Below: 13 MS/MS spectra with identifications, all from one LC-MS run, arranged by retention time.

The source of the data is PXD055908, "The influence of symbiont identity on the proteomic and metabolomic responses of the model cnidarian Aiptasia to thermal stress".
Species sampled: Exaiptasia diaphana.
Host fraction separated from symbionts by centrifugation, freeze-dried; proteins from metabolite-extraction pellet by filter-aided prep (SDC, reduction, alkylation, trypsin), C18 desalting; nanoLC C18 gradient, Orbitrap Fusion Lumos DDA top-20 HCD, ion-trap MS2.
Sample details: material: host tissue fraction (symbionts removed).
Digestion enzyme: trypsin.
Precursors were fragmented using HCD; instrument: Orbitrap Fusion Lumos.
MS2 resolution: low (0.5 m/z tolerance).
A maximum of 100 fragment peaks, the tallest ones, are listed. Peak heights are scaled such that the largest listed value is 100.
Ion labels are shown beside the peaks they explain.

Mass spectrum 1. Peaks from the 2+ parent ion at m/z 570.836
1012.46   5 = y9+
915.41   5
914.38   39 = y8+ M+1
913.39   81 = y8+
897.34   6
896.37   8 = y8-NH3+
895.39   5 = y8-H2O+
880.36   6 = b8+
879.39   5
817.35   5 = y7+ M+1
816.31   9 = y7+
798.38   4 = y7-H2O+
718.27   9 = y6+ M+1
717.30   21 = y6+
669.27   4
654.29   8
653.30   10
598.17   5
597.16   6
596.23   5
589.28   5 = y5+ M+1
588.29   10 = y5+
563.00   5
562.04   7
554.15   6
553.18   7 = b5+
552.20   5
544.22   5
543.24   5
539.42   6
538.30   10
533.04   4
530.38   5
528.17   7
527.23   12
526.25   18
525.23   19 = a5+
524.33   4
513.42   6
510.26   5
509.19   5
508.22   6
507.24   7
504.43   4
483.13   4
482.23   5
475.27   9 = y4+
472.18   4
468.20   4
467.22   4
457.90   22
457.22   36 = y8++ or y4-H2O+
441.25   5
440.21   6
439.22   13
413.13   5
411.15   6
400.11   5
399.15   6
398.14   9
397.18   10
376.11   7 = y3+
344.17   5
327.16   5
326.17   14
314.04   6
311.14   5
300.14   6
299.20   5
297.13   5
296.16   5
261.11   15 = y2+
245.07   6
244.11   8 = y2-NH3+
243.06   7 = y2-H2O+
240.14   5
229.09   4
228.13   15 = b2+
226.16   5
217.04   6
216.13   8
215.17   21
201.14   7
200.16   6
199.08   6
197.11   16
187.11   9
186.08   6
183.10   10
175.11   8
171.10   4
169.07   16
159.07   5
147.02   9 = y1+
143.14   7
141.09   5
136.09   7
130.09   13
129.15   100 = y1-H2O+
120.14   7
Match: KVPVEIVDNK
Assignment confidence: 0.99
Could also be: none found
Calculated monoisotopic mass: 1139.6550 Da
Stretches of unproven order: none

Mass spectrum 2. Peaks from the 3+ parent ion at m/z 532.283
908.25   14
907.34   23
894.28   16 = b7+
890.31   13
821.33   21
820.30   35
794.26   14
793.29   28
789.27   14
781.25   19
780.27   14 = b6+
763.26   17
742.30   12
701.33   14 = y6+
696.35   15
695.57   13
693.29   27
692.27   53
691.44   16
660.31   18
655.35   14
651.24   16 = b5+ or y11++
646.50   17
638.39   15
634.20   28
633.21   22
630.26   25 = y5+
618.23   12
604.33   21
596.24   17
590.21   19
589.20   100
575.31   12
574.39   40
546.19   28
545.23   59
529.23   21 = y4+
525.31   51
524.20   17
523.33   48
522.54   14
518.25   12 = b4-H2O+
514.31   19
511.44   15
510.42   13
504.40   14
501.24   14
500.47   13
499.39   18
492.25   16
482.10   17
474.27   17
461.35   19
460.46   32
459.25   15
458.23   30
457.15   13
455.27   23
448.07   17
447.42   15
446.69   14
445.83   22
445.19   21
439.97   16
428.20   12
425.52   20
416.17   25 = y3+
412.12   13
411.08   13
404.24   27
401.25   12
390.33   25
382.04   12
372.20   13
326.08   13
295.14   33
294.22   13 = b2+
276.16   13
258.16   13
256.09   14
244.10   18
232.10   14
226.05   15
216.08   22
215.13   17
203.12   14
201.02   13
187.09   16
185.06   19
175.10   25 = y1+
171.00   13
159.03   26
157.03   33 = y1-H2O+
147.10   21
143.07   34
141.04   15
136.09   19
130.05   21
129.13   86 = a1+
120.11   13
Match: RHLEDENATLLQR
Assignment confidence: 0.95
Could also be: none found
Calculated monoisotopic mass: 1593.8223 Da
Taxon: Exaiptasia diaphana
Stretches of unproven order: R1-H2, L3-E6, L11-Q12

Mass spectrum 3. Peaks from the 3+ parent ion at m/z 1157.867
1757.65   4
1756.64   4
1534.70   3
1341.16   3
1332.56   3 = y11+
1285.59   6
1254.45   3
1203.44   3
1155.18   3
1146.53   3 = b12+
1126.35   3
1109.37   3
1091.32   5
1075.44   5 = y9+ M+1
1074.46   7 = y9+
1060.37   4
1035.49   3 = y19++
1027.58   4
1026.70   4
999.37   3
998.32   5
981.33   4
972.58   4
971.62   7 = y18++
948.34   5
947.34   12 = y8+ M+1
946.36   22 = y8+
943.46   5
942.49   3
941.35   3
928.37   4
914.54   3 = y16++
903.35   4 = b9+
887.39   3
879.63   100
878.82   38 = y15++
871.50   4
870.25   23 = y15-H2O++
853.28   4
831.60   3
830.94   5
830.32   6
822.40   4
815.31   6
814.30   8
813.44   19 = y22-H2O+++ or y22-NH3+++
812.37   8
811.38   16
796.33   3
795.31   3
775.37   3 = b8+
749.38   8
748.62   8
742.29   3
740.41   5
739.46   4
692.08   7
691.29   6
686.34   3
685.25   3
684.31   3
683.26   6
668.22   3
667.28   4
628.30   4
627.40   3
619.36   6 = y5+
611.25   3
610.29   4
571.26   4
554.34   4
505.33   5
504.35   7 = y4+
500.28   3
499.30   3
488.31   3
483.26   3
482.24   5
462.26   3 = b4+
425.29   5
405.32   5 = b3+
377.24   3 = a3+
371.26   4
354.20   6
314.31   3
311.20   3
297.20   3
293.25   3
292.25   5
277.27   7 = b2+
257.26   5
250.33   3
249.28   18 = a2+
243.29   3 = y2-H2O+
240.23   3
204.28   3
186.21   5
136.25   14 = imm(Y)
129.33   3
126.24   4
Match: LYQGAGGQQGGEQQQGGAPPTEEEKPTEDKDEL
Assignment confidence: 0.99
Could also be: none found
Calculated monoisotopic mass: 3470.5710 Da
Taxon: Exaiptasia diaphana
Stretches of unproven order: L1-Y2, A5-Q8, G10-E12, P19-E22, P26-E28, K30-L33

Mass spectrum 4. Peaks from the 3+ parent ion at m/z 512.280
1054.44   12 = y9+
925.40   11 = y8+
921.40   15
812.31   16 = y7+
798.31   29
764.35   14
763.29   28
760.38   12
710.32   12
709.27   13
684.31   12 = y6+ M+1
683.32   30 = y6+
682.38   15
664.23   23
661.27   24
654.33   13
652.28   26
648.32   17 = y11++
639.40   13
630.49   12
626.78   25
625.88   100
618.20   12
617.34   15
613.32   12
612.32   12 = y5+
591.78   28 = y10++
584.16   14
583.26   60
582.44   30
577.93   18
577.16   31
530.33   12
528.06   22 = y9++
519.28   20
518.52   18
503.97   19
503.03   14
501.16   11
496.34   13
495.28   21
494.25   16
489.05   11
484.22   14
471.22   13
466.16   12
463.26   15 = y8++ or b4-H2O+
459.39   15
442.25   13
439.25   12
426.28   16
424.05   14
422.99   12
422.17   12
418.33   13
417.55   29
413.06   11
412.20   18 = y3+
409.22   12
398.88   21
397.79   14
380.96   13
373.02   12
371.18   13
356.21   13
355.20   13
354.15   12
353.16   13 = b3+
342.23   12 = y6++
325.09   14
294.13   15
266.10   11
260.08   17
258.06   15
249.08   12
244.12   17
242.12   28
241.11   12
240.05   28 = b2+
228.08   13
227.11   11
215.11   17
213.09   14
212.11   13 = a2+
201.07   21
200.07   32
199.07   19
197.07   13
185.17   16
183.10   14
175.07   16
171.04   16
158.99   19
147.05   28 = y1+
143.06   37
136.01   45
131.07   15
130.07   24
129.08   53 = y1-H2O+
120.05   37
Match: (-17.03)-QQIQELEATVHKK
Assignment confidence: 0.99
Could also be: none found
Calculated monoisotopic mass: 1533.8151 Da
Taxon: Exaiptasia diaphana
Stretches of unproven order: Q1-Q2, T9-V10, H11-K12

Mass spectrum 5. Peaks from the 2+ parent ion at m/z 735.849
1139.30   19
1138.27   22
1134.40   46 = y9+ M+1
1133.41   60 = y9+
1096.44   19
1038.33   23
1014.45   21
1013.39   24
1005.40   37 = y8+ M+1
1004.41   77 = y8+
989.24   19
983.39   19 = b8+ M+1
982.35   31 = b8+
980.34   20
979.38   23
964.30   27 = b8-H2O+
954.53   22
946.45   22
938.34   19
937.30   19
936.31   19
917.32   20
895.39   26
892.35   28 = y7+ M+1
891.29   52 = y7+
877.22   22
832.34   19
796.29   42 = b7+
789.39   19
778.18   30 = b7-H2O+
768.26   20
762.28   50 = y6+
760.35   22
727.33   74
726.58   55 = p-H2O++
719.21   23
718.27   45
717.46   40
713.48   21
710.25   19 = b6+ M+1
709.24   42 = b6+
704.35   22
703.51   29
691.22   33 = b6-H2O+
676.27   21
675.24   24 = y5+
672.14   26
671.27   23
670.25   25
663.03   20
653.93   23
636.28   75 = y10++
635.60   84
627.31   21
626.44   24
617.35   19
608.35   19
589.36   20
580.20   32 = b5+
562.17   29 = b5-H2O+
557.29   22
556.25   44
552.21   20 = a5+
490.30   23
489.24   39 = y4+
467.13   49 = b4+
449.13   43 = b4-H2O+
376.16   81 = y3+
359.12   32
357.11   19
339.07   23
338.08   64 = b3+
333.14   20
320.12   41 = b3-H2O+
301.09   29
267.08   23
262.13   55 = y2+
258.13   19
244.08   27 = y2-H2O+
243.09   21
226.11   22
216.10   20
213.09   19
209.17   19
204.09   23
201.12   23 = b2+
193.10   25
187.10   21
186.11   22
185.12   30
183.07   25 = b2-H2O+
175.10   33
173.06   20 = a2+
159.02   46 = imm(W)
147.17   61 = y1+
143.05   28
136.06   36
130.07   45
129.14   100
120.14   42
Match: EAHELESWINDK
Assignment confidence: 0.99
Could also be: none found
Calculated monoisotopic mass: 1469.6787 Da
Taxon: Exaiptasia diaphana
Stretches of unproven order: E1-A2

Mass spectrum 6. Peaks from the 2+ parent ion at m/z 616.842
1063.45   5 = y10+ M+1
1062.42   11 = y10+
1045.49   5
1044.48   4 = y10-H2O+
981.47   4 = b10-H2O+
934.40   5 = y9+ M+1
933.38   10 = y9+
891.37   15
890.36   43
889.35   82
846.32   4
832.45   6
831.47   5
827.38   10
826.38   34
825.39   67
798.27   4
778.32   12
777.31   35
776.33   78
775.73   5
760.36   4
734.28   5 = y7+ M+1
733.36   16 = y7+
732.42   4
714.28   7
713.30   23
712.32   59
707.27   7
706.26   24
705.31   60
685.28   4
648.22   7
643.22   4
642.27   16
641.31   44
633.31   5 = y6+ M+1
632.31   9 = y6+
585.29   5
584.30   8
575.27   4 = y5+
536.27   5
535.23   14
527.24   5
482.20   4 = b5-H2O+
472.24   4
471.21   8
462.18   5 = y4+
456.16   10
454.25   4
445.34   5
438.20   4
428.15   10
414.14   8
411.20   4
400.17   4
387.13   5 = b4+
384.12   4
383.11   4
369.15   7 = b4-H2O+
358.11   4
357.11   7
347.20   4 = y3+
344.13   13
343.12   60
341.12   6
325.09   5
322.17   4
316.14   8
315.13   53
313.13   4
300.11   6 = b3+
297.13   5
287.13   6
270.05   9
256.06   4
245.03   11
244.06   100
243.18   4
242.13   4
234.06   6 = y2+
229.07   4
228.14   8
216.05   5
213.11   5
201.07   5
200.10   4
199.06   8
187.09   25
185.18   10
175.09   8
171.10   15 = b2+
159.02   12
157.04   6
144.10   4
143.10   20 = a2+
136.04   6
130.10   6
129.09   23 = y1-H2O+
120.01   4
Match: AVESLTGIDISK
Assignment confidence: 0.90
Could also be: none found
Calculated monoisotopic mass: 1231.6660 Da
Taxon: Exaiptasia diaphana
Stretches of unproven order: A1-V2, S11-K12

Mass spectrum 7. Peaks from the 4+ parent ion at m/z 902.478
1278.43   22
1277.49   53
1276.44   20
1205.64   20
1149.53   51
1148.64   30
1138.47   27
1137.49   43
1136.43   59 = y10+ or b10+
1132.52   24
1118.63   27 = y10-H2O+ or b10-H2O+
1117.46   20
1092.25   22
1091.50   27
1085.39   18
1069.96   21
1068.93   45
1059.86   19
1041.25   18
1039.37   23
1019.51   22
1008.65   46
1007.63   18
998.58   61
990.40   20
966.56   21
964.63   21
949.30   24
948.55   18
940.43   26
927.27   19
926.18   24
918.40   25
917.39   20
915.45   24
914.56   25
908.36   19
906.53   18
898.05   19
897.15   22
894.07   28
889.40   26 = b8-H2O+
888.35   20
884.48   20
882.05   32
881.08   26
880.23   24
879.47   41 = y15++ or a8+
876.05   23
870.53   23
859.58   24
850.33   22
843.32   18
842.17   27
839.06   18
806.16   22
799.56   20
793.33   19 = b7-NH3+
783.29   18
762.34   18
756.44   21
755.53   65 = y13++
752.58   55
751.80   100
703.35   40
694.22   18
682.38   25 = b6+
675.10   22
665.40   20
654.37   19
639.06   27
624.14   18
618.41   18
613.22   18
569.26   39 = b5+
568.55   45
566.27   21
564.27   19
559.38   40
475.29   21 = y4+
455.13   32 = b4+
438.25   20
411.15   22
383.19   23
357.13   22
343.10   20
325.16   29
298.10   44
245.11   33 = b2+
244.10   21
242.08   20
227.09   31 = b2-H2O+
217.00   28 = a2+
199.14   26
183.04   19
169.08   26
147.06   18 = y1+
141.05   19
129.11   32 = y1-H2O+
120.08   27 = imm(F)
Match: DEPLNLKPNDKNTLSVAFTPFEPGEHKINITK
Assignment confidence: 0.99
Could also be: none found
Calculated monoisotopic mass: 3605.8730 Da
Taxon: Exaiptasia diaphana
Stretches of unproven order: D1-E2, P3-L4, K7-T19, P20-I28, N29-T31

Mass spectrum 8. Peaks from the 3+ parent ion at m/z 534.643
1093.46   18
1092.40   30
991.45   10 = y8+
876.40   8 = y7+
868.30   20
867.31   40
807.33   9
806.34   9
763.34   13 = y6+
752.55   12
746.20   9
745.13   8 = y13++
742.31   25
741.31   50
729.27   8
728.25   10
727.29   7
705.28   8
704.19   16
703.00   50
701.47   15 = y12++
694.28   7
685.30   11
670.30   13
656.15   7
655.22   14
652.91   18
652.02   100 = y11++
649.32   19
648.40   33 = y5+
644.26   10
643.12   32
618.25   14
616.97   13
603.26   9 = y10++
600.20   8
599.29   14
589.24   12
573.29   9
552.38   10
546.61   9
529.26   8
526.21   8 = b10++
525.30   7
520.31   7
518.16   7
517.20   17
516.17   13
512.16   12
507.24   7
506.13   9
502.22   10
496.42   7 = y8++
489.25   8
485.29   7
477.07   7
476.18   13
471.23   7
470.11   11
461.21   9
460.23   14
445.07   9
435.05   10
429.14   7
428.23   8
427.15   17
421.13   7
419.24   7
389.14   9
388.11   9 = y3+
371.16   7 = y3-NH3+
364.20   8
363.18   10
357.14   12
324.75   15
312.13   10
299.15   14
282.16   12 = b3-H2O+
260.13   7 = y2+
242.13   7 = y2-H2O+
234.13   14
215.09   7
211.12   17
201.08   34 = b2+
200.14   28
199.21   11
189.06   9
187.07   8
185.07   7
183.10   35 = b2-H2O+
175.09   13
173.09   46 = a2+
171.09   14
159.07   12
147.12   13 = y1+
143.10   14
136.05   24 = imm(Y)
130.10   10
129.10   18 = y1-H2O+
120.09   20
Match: ISVPLTDIDPYKLK
Assignment confidence: 0.99
Could also be: none found
Calculated monoisotopic mass: 1600.9076 Da
Stretches of unproven order: L5-T6

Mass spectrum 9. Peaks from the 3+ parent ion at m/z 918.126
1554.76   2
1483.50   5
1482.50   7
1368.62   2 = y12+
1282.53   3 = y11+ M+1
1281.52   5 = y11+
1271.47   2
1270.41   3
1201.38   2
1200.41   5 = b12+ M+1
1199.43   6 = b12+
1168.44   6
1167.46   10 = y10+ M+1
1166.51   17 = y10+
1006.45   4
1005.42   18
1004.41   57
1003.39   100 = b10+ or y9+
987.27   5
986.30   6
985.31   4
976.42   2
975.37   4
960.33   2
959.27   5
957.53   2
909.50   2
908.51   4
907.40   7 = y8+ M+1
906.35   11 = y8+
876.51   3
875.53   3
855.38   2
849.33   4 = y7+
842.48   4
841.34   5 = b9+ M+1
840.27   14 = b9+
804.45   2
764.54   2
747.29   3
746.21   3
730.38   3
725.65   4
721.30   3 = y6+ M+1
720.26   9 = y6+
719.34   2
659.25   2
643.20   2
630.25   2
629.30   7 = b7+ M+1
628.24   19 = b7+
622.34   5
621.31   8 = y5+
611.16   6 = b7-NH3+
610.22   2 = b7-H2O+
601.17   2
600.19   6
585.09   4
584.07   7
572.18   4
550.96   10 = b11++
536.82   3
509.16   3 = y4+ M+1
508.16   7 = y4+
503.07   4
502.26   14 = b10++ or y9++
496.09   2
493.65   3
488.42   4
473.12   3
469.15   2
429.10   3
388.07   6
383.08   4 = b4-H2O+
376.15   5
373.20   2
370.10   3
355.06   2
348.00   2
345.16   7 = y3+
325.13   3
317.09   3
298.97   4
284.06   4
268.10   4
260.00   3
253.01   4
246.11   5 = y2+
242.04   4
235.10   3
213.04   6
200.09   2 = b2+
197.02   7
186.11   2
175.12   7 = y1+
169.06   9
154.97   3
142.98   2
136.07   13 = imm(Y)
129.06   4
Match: KASNGGLPDYPVAGGSDYPGEVLYVAR
Assignment confidence: 0.99
Could also be: none found
Calculated monoisotopic mass: 2751.3504 Da
Taxon: Exaiptasia diaphana
Stretches of unproven order: K1-A2, S3-L7, P8-D9, Y10-P11, A13-G15, Y18-P19

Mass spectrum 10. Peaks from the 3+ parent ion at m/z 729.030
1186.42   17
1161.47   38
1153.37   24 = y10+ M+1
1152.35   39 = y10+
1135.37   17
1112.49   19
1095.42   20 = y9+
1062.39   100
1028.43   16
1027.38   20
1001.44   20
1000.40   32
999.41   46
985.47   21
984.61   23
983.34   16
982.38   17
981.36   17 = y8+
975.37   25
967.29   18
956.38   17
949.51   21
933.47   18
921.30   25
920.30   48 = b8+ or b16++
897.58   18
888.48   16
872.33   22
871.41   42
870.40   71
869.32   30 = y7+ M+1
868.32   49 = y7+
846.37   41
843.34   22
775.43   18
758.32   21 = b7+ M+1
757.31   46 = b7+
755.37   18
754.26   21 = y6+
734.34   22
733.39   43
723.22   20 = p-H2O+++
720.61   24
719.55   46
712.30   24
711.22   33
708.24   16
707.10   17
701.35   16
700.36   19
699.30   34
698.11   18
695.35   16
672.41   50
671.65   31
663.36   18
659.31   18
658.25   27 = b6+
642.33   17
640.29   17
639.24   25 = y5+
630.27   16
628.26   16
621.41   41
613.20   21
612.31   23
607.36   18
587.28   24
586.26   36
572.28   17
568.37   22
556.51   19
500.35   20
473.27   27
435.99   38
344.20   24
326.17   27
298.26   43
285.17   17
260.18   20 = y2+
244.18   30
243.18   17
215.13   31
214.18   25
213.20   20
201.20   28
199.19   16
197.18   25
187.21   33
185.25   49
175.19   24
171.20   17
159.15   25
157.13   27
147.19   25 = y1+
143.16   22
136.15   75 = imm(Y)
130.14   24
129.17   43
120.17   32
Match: GKEDDIVYLGNLNDYESLK
Assignment confidence: 0.99
Could also be: none found
Calculated monoisotopic mass: 2184.0586 Da
Taxon: Exaiptasia diaphana
Stretches of unproven order: G1-I6, Y8-L9, Y15-S17

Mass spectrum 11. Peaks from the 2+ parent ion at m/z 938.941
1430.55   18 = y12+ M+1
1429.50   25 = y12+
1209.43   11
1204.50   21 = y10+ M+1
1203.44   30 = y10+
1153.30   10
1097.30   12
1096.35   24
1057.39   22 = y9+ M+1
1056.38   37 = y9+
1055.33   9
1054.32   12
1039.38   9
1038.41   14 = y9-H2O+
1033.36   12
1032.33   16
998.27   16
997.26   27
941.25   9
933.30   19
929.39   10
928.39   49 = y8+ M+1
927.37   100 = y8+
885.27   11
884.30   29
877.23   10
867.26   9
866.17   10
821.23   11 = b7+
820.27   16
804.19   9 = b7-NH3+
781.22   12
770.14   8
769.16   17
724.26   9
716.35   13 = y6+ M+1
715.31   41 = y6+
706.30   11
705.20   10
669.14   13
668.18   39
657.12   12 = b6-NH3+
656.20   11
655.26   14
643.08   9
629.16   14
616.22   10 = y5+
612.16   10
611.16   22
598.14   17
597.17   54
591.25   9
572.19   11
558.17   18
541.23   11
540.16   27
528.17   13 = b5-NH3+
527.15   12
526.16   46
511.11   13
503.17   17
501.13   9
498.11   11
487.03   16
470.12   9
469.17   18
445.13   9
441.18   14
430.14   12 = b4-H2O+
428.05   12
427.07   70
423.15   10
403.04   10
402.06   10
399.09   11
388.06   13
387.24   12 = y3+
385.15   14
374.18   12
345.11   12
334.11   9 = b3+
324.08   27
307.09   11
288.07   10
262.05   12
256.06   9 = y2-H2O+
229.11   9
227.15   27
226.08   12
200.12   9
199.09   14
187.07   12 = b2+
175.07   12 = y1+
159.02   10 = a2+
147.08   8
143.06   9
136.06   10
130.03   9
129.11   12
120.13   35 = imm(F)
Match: EGFNPEFEPDVNDLVR
Assignment confidence: 0.99
Could also be: none found
Calculated monoisotopic mass: 1875.8639 Da
Taxon: Exaiptasia diaphana
Stretches of unproven order: E1-G2, P5-E6, P9-D10, N12-D13, L14-V15

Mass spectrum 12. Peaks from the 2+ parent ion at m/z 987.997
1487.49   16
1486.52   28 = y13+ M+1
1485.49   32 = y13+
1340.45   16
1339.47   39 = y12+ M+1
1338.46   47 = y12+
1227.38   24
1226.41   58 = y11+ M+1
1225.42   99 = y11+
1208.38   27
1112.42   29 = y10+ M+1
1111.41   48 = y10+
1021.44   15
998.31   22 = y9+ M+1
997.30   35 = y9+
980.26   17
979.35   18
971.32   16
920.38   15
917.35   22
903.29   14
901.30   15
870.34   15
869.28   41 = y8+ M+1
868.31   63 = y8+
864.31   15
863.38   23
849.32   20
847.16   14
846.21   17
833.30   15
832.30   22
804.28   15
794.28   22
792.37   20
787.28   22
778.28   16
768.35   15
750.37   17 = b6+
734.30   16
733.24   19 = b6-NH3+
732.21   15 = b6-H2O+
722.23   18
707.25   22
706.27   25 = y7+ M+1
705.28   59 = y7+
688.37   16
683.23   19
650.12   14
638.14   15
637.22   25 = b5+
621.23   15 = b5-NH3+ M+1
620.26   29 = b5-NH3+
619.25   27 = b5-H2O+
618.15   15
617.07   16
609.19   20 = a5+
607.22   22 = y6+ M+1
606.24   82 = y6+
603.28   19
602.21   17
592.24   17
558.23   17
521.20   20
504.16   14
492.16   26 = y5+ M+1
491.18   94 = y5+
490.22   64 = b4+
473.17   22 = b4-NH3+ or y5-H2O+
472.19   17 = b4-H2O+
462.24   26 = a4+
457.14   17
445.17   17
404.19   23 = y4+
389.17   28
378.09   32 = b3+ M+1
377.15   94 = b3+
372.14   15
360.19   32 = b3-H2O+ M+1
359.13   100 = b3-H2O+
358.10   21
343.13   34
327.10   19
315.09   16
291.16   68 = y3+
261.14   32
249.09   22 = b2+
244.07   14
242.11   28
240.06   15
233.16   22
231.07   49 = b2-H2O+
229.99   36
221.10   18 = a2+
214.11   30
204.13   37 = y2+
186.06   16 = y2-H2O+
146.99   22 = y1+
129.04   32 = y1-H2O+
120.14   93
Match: FTQLFINNEYVDSLSGK
Assignment confidence: 0.99
Could also be: none found
Calculated monoisotopic mass: 1973.9735 Da
Stretches of unproven order: F1-T2

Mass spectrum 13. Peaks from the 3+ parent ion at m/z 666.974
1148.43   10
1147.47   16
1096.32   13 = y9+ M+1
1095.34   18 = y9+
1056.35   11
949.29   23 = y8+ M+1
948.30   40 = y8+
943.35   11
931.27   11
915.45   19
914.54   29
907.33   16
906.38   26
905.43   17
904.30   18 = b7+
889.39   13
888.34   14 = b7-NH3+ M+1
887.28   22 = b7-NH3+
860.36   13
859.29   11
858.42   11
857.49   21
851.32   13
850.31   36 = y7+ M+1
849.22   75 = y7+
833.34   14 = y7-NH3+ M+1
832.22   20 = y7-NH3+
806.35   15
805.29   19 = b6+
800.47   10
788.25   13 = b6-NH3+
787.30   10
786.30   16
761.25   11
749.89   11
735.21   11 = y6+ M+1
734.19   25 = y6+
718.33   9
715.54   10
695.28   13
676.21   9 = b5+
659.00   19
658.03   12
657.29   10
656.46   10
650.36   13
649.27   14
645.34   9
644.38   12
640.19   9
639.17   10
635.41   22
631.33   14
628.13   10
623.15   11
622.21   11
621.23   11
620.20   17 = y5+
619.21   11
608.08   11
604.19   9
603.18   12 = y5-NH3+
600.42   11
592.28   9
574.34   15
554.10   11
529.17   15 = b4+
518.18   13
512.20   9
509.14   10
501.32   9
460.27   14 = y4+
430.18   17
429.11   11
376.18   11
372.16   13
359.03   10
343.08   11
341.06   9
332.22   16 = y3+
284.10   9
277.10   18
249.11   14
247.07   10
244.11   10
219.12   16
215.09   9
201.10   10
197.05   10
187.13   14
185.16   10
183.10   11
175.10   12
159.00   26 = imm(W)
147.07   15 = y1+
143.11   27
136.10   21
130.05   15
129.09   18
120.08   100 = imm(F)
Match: WNEVFEVFVDNC(+57.02)QGQK
Assignment confidence: 0.99
Could also be: none found
Calculated monoisotopic mass: 1997.8942 Da
Stretches of unproven order: W1-V4, G14-Q15